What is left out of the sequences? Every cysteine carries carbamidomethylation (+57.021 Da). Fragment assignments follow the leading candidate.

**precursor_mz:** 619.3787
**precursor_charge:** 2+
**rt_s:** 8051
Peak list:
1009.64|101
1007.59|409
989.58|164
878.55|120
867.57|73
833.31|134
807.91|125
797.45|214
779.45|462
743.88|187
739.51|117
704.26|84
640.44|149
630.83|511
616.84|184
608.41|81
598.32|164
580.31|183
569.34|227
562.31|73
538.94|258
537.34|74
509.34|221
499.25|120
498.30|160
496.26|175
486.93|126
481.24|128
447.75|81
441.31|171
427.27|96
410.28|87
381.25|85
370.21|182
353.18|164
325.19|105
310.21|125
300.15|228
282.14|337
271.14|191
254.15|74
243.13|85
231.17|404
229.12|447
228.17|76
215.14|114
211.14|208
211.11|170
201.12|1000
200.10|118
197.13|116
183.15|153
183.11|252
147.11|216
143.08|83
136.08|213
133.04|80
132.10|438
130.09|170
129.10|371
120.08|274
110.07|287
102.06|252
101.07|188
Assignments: {"132.10": "y1 +L", "231.17": "y2 +V", "441.31": "y4 +PL", "640.44": "y6 +KA", "739.51": "y7 +V", "867.57": "y8 +Q", "1009.64": "y10 +AA", "229.12": "b2 +EV", "300.15": "b3 +A", "499.25": "b5 +AQ", "598.32": "b6 +V", "797.45": "b8 +KA", "447.75": "b9(2+) +P", "1007.59": "b10 +L", "211.11": "b2-H2O", "282.14": "b3-H2O", "353.18": "b4-H2O", "481.24": "b5-H2O", "580.31": "b6-H2O", "779.45": "b8-H2O", "989.58": "b10-H2O", "102.06": "a1", "201.12": "a2", "143.08": "int(AA)", "183.15": "int(PL-CO)", "200.10": "int(AQ)", "211.14": "int(PL)", "228.17": "int(VK)", "271.14": "int(AAQ)", "310.21": "int(PLV)", "370.21": "int(VAAQ)", "381.25": "int(APLV)", "410.28": "int(KAPL)", "427.27": "int(AQVK)", "101.07": "immonium Q"}
Potential peptides: {"EVAAQVKAPLVL": "99%"}
Modifications: none; Elemental formula: C57H100N14O16; Theoretical neutral mass: 1236.7442 Da; Precursor mass error: -1.1 ppm; Matched intensity: 60%; Bond coverage: 9 of 11; Protein: Parkinson disease protein 7 (PARK7, Q99497); Position in protein: 176-187; Taxon: Homo sapiens

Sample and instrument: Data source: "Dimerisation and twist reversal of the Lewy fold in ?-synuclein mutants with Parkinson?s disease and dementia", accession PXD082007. Material from Homo sapiens was analysed. Recorded for this sample: material: brain; extract: sarkosyl-insoluble fraction; method: label-free LC-MS/MS, Q Exactive Plus. Proteins were digested with trypsin. The spectra were recorded with HCD fragmentation.